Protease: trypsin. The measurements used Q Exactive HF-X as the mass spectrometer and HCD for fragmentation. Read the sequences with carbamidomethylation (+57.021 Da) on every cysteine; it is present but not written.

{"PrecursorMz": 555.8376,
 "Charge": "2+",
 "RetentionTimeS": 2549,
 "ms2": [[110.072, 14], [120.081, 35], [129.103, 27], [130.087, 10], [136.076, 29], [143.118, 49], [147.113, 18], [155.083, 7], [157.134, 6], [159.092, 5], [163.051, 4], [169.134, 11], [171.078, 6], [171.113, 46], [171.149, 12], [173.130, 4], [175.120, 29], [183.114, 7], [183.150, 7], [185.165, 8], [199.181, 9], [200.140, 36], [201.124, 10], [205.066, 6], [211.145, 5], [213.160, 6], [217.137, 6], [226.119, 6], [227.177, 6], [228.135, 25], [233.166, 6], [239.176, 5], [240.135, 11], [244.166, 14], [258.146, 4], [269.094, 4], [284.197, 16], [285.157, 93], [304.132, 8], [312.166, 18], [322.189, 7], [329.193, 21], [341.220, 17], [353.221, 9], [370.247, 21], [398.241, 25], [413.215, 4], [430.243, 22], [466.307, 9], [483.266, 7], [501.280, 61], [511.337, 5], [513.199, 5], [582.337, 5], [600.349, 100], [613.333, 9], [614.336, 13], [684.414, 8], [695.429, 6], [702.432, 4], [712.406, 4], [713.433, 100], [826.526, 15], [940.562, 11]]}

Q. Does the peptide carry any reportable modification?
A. Nope.

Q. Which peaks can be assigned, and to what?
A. y1 175.12 | y3 329.19 | y4 430.24 | y5 501.28 | y6 600.35 | y7 713.43 | y8 826.53 | y9 940.56 | b2 171.11 | b3 285.16 | b4 398.24 | y3-NH3 312.17 | y4-NH3 413.22 | y5-H2O 483.27 | y6-H2O 582.34 | y7-H2O 695.43 | a2 143.12 | a4 370.25 | internal PG 155.08 | internal IV-CO 185.17 | internal II-CO 199.18 | internal IN-CO 200.14 | internal IV 213.16 | internal II 227.18 | internal IN 228.14 | internal IVA 284.20 | internal INI 341.22

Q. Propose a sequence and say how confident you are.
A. GINIIVATPGR [0.99]

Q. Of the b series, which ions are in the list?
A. b2, b3 and b4.

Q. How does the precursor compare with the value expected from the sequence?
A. That is an error of +4.5 ppm, since the calculated m/z is 555.8351.